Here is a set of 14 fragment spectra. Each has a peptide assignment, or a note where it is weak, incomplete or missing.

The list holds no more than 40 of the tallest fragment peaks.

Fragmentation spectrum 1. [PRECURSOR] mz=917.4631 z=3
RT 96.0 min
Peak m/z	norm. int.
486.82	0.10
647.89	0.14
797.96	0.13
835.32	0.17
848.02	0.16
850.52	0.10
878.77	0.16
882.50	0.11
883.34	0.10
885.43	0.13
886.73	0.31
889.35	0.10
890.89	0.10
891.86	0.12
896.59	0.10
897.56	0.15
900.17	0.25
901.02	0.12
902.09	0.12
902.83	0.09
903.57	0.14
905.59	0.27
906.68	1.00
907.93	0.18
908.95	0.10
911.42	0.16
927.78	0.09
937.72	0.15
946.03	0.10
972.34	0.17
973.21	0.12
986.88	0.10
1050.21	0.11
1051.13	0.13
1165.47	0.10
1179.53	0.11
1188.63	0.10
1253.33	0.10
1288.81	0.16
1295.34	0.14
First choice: none found

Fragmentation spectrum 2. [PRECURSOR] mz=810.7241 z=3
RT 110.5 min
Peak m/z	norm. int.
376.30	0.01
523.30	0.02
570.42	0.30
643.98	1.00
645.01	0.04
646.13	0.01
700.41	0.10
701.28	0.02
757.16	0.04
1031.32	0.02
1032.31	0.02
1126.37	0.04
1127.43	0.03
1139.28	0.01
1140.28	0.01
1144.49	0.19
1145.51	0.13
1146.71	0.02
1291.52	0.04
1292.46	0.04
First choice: TSGTVEDDLIIFPDDC[+57.0215]EFK[+229.1629]
How sure: fairly high, 90%
Marked peaks:
376.30  y1
523.30  y2
570.42  y7++
643.98  y8++
700.41  y9++
757.16  y10++
1031.32  b10
1126.37  b11-H2O
1127.43  b11-H2O 13C
1144.49  b11
1145.51  b11 13C
1291.52  b12
1292.46  b12 13C

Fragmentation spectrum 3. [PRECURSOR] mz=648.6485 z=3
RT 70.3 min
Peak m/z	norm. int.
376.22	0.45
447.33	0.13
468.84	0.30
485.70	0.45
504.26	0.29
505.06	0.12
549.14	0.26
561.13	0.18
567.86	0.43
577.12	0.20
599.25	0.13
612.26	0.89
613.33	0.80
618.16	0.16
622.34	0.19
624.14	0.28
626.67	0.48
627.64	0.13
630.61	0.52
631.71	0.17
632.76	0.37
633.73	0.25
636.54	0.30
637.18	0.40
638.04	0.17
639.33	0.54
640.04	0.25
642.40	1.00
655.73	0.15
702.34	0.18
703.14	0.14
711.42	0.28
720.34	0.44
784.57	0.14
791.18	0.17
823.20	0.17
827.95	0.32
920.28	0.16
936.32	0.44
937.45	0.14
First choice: [+229.1629]-YSLEDVSEASEQSNR as its M+1 isotope
How sure: high, 99%
Marked peaks:
376.22  y3
504.26  y4
567.86  b8-H2O++
577.12  b8++
612.26  b9++
642.40  precursor-H2O+++
655.73  b10++
702.34  y6-H2O
711.42  b11-H2O++
720.34  y6
784.57  b12++
827.95  b13++
920.28  y8

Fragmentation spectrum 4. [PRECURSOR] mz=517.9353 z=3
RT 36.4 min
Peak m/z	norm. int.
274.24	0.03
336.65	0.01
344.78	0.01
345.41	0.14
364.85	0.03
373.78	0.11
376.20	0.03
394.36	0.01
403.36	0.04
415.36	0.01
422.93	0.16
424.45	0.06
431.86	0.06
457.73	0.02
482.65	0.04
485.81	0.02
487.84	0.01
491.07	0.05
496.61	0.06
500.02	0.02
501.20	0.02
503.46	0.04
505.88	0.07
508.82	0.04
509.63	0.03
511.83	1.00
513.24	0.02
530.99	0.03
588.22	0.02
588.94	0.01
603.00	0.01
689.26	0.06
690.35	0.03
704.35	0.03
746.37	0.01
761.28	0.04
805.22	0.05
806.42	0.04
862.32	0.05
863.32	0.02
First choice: [+229.1629]-DAC[+57.0215]GATGPTDK[+229.1629] as its M+1 isotope
How sure: high, 99%
Marked peaks:
345.41  y4++ or b1
373.78  y5++
376.20  y1
403.36  b6++
422.93  b7-H2O++
424.45  y6++
431.86  b7++
511.83  precursor-H2O+++
689.26  y4
690.35  y4 13C
704.35  b5
746.37  y5
805.22  b6
862.32  b7
863.32  b7 13C

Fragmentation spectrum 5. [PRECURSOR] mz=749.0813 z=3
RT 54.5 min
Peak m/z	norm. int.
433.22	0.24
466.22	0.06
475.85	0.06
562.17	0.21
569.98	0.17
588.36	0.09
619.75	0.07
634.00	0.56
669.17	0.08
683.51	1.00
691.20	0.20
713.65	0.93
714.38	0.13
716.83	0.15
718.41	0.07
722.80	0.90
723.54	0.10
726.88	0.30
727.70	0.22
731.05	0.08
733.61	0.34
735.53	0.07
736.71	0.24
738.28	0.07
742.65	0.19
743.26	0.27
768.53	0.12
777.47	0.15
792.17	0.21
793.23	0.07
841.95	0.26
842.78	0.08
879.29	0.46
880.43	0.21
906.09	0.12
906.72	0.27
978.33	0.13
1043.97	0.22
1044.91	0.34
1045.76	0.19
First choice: [+229.1629]-K[+229.1629]FPFC[+57.0215]QVSTEEGK[+229.1629] as its M+1 isotope
How sure: high, 99%
Marked peaks:
433.22  y2
562.17  y3
634.00  y9++ or b6++
683.51  b7++
691.20  y4
726.88  b8++
742.65  precursor-H2O+++
777.47  b9++
792.17  y5
793.23  y5 13C
841.95  b10++
879.29  y6
880.43  y6 13C
906.72  b11++
978.33  y7

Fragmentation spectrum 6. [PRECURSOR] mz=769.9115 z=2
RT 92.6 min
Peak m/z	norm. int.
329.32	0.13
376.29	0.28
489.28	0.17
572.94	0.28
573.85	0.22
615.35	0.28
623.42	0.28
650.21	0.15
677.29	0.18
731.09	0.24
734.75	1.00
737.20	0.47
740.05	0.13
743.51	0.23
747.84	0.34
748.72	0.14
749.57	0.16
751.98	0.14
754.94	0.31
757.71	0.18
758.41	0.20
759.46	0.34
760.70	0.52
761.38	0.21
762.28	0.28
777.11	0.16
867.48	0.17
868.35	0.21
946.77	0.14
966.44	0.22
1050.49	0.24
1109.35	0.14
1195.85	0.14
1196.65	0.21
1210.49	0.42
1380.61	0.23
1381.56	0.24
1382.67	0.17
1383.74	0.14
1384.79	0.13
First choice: [+229.1629]-VTGQFPW[+31.9898]SSLR
How sure: very low, 35%
Marked peaks:
329.32  b1
615.35  b4
760.70  precursor-H2O++
762.28  b5
777.11  y6
1109.35  y9
1210.49  y10

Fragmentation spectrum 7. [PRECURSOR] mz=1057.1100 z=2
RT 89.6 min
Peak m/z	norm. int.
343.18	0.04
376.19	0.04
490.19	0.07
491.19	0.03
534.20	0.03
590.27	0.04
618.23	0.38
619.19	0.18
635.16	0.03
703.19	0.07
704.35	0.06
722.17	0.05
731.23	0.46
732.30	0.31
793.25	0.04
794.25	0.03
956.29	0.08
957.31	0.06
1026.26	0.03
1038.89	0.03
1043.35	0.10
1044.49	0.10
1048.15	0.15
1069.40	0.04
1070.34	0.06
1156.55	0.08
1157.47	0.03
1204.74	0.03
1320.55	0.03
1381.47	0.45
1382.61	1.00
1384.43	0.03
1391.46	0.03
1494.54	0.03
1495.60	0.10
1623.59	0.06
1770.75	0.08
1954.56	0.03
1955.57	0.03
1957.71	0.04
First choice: [+229.1629]-LFQIPQ[+0.9840]ISYASTSAK[+229.1629]
How sure: low, 45%
Lower-ranked matches: [+229.1629]-LFQ[+0.9840]IPQISYASTSAK[+229.1629] [very low, 30%]; [+229.1629]-LFQIPQISYASTSAK[+229.1629] as its M+1 isotope [very low, 10%]
The extra dalton could be deamidation or an isotope peak.
Marked peaks (best match):
343.18  b1
376.19  y1
490.19  b2
534.20  y3
590.27  a3
618.23  b3
619.19  b3 13C
635.16  y4
703.19  a4
722.17  y5
731.23  b4
793.25  y6
794.25  y6 13C
956.29  y7
1026.26  y8-NH3
1043.35  y8
1048.15  precursor-H2O++
1070.34  b7
1156.55  y9
1320.55  b9
1382.61  y11
1391.46  b10
1495.60  y12
1623.59  y13
1770.75  y14

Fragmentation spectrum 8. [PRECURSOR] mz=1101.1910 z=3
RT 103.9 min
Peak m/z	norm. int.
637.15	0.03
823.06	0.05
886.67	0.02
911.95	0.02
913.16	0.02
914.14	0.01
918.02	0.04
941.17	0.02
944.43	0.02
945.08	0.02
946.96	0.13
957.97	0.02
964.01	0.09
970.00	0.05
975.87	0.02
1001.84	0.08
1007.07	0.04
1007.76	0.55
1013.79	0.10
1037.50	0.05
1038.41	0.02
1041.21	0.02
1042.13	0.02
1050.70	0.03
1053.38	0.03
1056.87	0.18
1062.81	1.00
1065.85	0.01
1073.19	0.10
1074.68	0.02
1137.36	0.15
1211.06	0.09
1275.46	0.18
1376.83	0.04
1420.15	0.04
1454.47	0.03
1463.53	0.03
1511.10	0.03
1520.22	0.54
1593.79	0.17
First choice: [+229.1629]-TTTTYLDNGTHPIQDWAQ[+0.9840]FESDSSLFP
How sure: low, 50%
Lower-ranked matches: [+229.1629]-TTTTYLDN[+0.9840]GTHPIQDWAQFESDSSLFP [very low, 20%]; [+229.1629]-TTTTYLDNGTHPIQDWAQFESDSSLFP as its M+1 isotope [very low, 15%]
The extra dalton could be deamidation or an isotope peak.
Marked peaks (best match):
823.06  b13++
944.43  b15++
1037.50  b16++
1053.38  y18++
1073.19  b17++ or y19-H2O++
1137.36  b18++
1211.06  b19++
1275.46  b20++
1420.15  b23++
1463.53  b24++
1520.22  b25++
1593.79  b26++

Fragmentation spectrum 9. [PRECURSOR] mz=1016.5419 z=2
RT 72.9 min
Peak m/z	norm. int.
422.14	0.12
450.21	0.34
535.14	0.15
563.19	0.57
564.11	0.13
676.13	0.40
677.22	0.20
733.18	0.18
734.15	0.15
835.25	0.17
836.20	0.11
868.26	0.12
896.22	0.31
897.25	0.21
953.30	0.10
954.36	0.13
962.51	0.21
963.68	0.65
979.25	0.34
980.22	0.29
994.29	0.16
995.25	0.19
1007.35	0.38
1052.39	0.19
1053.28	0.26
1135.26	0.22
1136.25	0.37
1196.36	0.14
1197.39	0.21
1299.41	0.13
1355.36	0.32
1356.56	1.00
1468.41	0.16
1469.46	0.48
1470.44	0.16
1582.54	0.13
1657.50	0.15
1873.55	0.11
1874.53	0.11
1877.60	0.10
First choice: [+229.1629]-GYIIGYGVGSPYAETVR as its M+1 isotope
How sure: high, 99%
Marked peaks:
422.14  a2
450.21  b2
535.14  a3
563.19  b3
564.11  b3 13C
676.13  b4
677.22  b4 13C
733.18  b5
835.25  y7
836.20  y7 13C
868.26  a6
896.22  b6
897.25  b6 13C
953.30  b7
979.25  y9
1052.39  b8
1135.26  y11
1196.36  b10
1355.36  y13
1468.41  y14

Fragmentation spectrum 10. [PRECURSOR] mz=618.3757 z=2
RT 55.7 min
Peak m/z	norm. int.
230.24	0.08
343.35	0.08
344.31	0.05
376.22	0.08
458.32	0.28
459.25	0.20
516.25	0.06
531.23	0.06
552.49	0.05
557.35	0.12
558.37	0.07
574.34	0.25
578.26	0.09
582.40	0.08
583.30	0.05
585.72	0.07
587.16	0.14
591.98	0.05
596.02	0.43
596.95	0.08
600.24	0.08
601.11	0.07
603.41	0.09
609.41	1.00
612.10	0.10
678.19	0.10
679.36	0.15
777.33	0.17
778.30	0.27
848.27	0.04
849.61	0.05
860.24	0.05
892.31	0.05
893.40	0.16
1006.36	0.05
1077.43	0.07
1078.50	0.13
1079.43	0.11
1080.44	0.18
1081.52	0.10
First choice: [+229.1629]-LDVTSNK[+229.1629] as its M+1 isotope
How sure: fairly high, 90%
Marked peaks:
343.35  b1
376.22  y1
458.32  b2
557.35  b3
678.19  y4
777.33  y5
892.31  y6

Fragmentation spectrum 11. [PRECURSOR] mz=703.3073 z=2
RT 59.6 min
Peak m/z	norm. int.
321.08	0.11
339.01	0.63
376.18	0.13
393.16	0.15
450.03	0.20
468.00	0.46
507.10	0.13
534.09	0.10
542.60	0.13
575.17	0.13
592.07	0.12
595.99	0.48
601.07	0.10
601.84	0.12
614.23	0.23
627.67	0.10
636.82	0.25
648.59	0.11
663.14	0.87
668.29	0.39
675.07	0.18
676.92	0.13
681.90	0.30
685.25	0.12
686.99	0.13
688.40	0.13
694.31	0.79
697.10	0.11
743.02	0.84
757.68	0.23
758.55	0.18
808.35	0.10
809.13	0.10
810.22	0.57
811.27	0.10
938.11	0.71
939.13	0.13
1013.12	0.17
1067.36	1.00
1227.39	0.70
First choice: [+229.1629]-YNGVFQEC[+57.0215]C[+57.0215]
How sure: high, 99%
Marked peaks:
339.01  y2
393.16  b1
450.03  y3-H2O
468.00  y3
507.10  b2
595.99  y4
663.14  b4
694.31  precursor-H2O++
743.02  y5
810.22  b5
811.27  b5 13C
1013.12  y8
1067.36  b7
1227.39  b8

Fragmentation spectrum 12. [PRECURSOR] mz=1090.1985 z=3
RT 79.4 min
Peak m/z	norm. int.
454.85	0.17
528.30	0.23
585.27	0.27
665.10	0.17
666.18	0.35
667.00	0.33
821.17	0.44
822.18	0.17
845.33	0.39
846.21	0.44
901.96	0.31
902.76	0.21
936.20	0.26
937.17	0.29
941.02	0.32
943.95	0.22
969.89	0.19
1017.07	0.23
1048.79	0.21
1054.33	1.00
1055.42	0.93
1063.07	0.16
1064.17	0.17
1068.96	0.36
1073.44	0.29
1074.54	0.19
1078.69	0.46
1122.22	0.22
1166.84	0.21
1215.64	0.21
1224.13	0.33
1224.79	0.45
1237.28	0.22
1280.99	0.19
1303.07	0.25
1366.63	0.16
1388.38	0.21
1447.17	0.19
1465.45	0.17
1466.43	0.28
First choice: [+229.1629]-VVNNDHFLYWGDITQNGEDGVEC[+57.0215]K[+229.1629] as its M+1 isotope
How sure: fairly high, 90%
Marked peaks:
454.85  b6++
528.30  b7++
665.10  y3
666.18  b9++
821.17  y5
822.18  y5 13C
845.33  b12++
901.96  b13++
936.20  y6
943.95  b14-NH3++ or b14-H2O++
1073.44  b16++
1122.22  y8
1166.84  b18++
1224.13  b19++
1366.63  b22++
1465.45  y11

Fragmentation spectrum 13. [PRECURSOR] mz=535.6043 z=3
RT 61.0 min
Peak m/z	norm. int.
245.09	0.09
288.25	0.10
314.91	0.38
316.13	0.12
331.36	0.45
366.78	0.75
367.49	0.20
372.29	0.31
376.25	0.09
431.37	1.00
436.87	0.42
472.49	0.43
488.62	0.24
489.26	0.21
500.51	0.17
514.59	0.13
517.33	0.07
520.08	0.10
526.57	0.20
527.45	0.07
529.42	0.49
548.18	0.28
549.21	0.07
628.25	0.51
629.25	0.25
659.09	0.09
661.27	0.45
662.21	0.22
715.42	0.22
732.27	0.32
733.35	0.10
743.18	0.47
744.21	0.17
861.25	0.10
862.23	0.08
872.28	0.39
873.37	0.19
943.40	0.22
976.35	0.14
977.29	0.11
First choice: [+229.1629]-SC[+57.0215]ALAEDPQDLR as its M+1 isotope
How sure: high, 99%
Marked peaks:
288.25  y2
366.78  b5++
372.29  y6++
431.37  b6++
436.87  y7++
472.49  y8++
488.62  b7++
529.42  precursor-H2O+++
548.18  b3
549.21  b3 13C
628.25  y5
629.25  y5 13C
659.09  b10++
661.27  b4
662.21  b4 13C
715.42  b11++
732.27  b5
733.35  b5 13C
743.18  y6
744.21  y6 13C
861.25  b6
872.28  y7
873.37  y7 13C
943.40  y8
976.35  b7
977.29  b7 13C

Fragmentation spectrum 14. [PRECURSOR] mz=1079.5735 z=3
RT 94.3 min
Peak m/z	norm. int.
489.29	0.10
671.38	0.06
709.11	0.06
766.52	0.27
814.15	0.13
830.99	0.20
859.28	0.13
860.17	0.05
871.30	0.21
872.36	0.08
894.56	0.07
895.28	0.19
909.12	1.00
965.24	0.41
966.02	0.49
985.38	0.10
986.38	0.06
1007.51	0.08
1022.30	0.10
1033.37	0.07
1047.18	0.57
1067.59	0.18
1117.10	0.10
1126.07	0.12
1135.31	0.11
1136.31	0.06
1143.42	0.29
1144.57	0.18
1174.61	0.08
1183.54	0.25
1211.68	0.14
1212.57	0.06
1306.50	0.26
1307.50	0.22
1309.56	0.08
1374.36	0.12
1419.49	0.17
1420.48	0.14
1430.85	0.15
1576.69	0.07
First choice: [+229.1629]-SSFVC[+57.0215]VILSHGDEGVIYGTNGPVELK[+229.1629] as its M+1 isotope
How sure: high, 98%
Marked peaks:
489.29  y2
709.11  b11++
766.52  b12++
814.15  y5
830.99  b13++
859.28  b14++
871.30  y6
872.36  y6 13C
909.12  b6 or b15++
965.24  b16++
985.38  y7
986.38  y7 13C
1007.51  y17++
1022.30  b7
1047.18  b17++
1117.10  b19-H2O++
1126.07  b19++
1135.31  b8
1136.31  b8 13C
1143.42  y9
1144.57  y9 13C
1183.54  b20++
1211.68  b21++
1306.50  y10
1307.50  y10 13C
1309.56  b23++
1374.36  b24++
1419.49  y11
1420.48  y11 13C
1430.85  b25++

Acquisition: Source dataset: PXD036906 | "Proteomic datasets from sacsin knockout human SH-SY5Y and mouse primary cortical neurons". The biological material was derived from Mus musculus. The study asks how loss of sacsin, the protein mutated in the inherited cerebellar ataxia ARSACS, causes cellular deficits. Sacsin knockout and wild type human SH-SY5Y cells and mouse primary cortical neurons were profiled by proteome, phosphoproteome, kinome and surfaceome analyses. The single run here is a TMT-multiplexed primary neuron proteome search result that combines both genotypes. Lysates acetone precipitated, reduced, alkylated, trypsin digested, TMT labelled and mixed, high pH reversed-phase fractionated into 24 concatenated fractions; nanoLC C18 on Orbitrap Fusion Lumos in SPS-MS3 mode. Digestion: trypsin. The peptide ions were fragmented by CID. Low-resolution MS/MS; allow 0.5 m/z on fragment masses.